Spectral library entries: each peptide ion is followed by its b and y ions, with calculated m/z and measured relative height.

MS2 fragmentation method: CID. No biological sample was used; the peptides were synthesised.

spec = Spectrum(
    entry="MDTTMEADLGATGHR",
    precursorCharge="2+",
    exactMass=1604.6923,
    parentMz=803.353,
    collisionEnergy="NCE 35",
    mz_values=np.array([247.075, 312.178, 348.122, 369.199, 449.170, 470.247, 513.752, 541.284, 579.272, 580.211, 598.306, 629.796, 680.320, 709.253, 711.390, 716.298, 737.833, 780.290, 826.417, 895.317, 897.454, 1008.401, 1026.496, 1065.423, 1136.460, 1157.537, 1237.508, 1258.584, 1294.529, 1359.632, 1431.588, 1474.659]),
    intensity_values=np.array([20, 30, 40, 170, 50, 290, 50, 230, 100, 110, 959, 220, 999, 130, 929, 40, 130, 170, 599, 340, 819, 230, 879, 80, 90, 330, 50, 80, 20, 20, 130, 10]),
    ann=["b2", "y2", "b3", "y3", "b4", "y4", "y10^2", "y5", "y11^2", "b5", "y6", "y12^2", "y13^2", "b6", "y7", "b14^2", "y14^2", "b7", "y8", "b8", "y9", "b9", "y10", "b10", "b11", "y11", "b12", "y12", "b13", "y13", "b14", "y14"]
)

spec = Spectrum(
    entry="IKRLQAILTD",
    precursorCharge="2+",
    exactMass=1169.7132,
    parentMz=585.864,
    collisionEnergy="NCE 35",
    mz_values=np.array([235.092, 242.186, 348.177, 355.737, 398.287, 412.279, 461.261, 468.821, 511.371, 519.345, 529.322, 532.298, 639.430, 660.356, 710.467, 773.440, 823.551, 929.541, 936.635]),
    intensity_values=np.array([190, 40, 120, 60, 140, 320, 70, 999, 280, 889, 60, 100, 180, 10, 150, 20, 789, 60, 430]),
    ann=["y2", "b2", "y3", "b6^2", "b3", "b7^2", "y4", "b8^2", "b4", "b9^2", "y9^2", "y5", "b5", "y6", "b6", "y7", "b7", "y8", "b8"]
)

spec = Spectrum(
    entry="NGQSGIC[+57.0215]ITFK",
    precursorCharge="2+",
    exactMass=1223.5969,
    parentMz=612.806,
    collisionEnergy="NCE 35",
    mz_values=np.array([294.181, 300.130, 334.675, 387.162, 391.217, 395.229, 444.184, 463.244, 508.313, 527.273, 555.784, 557.268, 668.344, 717.298, 781.428, 830.383, 838.449, 925.481, 931.430, 1053.540, 1078.499]),
    intensity_values=np.array([130, 210, 10, 140, 20, 350, 20, 20, 140, 180, 150, 180, 759, 40, 200, 110, 599, 999, 80, 40, 90]),
    ann=["y2", "b3", "y5^2", "b4", "y6^2", "y3", "b5", "y8^2", "y4", "y9^2", "y10^2", "b6", "y5", "b7", "y6", "b8", "y7", "y8", "b9", "y9", "b10"]
)

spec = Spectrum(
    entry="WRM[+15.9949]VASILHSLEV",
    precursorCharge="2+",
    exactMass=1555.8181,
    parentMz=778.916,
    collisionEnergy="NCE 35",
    mz_values=np.array([343.188, 349.198, 360.213, 374.184, 430.726, 447.245, 449.256, 484.774, 487.268, 490.223, 534.308, 555.797, 584.304, 589.292, 599.313, 655.856, 660.329, 697.388, 720.377, 747.361, 810.472, 860.445, 897.504, 968.541, 973.529, 1067.609, 1110.588, 1197.620, 1214.645]),
    intensity_values=np.array([20, 10, 20, 20, 60, 80, 20, 30, 20, 30, 30, 220, 190, 50, 390, 230, 80, 170, 919, 999, 20, 130, 30, 10, 300, 20, 70, 30, 20]),
    ann=["b2", "y6^2", "y3", "b6^2", "b7^2", "y4", "y8^2", "y9^2", "b8^2", "b3", "y10^2", "b9^2", "y5", "b4", "b10^2", "b11^2", "b5", "y6", "b12^2", "b6", "y7", "b7", "y8", "y9", "b8", "y10", "b9", "b10", "y11"]
)

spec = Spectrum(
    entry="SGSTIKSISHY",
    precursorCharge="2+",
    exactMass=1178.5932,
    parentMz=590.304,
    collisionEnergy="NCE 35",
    mz_values=np.array([232.093, 319.140, 333.140, 367.695, 387.721, 406.172, 424.237, 446.225, 474.761, 499.767, 518.277, 519.256, 546.788, 574.320, 606.288, 661.352, 734.383, 774.436, 847.467, 861.468, 948.515, 998.527, 1035.547]),
    intensity_values=np.array([32, 200, 42, 21, 53, 200, 53, 105, 168, 999, 242, 74, 95, 42, 421, 84, 652, 179, 189, 463, 53, 63, 21]),
    ann=["b3", "y2", "b4", "y6^2", "b8^2", "y3", "y7^2", "b5", "y8^2", "b10^2", "y9^2", "y4", "y10^2", "b6", "y5", "b7", "y6", "b8", "y7", "b9", "y8", "b10", "y9"]
)

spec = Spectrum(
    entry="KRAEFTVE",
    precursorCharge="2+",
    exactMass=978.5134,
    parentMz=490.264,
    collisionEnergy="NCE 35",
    mz_values=np.array([148.060, 247.129, 285.203, 316.679, 348.177, 356.240, 367.203, 416.737, 426.217, 485.283, 632.352, 733.399, 832.468, 851.426]),
    intensity_values=np.array([80, 160, 50, 50, 30, 30, 80, 999, 50, 50, 220, 190, 270, 30]),
    ann=["y1", "y2", "b2", "b5^2", "y3", "b3", "b6^2", "b7^2", "y7^2", "b4", "b5", "b6", "b7", "y7"]
)

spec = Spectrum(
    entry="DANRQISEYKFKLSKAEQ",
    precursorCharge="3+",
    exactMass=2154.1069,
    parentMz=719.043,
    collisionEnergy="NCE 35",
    mz_values=np.array([276.119, 293.141, 347.156, 393.199, 402.235, 457.215, 475.251, 539.252, 539.816, 562.283, 585.274, 603.299, 621.348, 675.367, 676.833, 685.869, 698.358, 729.385, 740.881, 785.390, 785.927, 797.423, 803.462, 840.939, 849.957, 904.986, 914.433, 928.007, 940.505, 950.531, 985.029, 1005.026, 1020.547, 1077.496, 1078.625, 1205.591, 1241.689, 1352.659]),
    intensity_values=np.array([43, 32, 32, 11, 32, 86, 140, 21, 118, 204, 86, 97, 333, 644, 569, 75, 355, 32, 215, 140, 97, 215, 365, 107, 97, 204, 676, 43, 376, 451, 21, 999, 21, 376, 301, 150, 11, 21]),
    ann=["y2", "b5^2", "y3", "b7^2", "y7^2", "b4", "y4", "b9^2", "y9^2", "y5", "b5", "b10^2", "y10^2", "y6", "b11^2", "y11^2", "b6", "y12^2", "b12^2", "b7", "y13^2", "b13^2", "y7", "b14^2", "y14^2", "b15^2", "b8", "y15^2", "b16^2", "y8", "y16^2", "b17^2", "y17^2", "b9", "y9", "b10", "y10", "b11"]
)